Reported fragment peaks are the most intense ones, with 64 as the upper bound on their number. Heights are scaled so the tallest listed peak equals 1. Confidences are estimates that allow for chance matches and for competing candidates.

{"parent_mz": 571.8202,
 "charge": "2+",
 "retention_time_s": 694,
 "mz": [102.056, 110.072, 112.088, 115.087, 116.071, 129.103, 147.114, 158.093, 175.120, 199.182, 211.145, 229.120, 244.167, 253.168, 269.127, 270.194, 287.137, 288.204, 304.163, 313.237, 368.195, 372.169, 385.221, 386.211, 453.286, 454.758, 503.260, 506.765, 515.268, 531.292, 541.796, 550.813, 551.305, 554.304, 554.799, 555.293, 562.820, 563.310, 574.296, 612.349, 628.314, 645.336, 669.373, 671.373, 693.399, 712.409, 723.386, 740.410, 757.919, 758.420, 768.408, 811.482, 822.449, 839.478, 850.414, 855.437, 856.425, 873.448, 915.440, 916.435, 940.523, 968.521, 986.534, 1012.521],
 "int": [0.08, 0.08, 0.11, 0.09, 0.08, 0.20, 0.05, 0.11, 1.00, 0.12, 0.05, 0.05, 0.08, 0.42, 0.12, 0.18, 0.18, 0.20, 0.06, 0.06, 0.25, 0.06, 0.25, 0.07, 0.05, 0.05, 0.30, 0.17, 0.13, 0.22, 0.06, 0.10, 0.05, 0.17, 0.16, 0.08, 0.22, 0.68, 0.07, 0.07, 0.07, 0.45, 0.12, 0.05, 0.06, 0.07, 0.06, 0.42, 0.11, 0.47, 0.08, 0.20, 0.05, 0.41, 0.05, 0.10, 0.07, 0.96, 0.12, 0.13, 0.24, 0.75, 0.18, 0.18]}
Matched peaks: immonium E = 102.06, immonium R-NH3 = 112.09, y1-NH3+ = 158.09, y1+ = 175.12, int. DI = 229.12, b2-NH3+ = 253.17, b2+ = 270.19, y2-NH3+ = 287.14, y2+ = 304.16, b3-NH3+ = 368.20, b3+ = 385.22, y9-NH3++ = 506.77, y5+ = 531.29, precursor-H2O++ = 562.82, precursor-NH3++ = 563.31, b5+ = 612.35, y6-NH3+ = 628.31, y6+ = 645.34, b6+ = 669.37, a7+ = 712.41, b7-NH3+ = 723.39, b7+ = 740.41, y7+ = 758.42, a8+ = 811.48, b8-NH3+ = 822.45, b8+ = 839.48, y8-H2O+ = 855.44, y8-NH3+ = 856.43, y8+ = 873.45, a9+ = 940.52, b9+ = 968.52, y9-NH3+ = 1012.52
Match: LRDINGAVER, 99%
PTMs: none
Theoretical neutral mass: 1141.6204 Da
Precursor error: +4.8 ppm
Cleavages seen: 8 of 9
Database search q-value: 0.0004
Source protein: Stage IV sporulation protein A (SAMN02745219_02031, A0A1M6HIP2)
Protein positions: 276-285

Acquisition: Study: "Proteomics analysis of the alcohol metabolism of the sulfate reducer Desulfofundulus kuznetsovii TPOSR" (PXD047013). The biological material was derived from Desulfofundulus sp. TPOSR. Sample conditions: strain: TPOSR (DSM 110707); genome: GCF_011393055.1; material: cells; treatment: methanol (20 mM) as electron donor; time: mid-exponential phase. Protein digestion was performed with trypsin. Instrument = Orbitrap Exploris 480; fragmentation = HCD.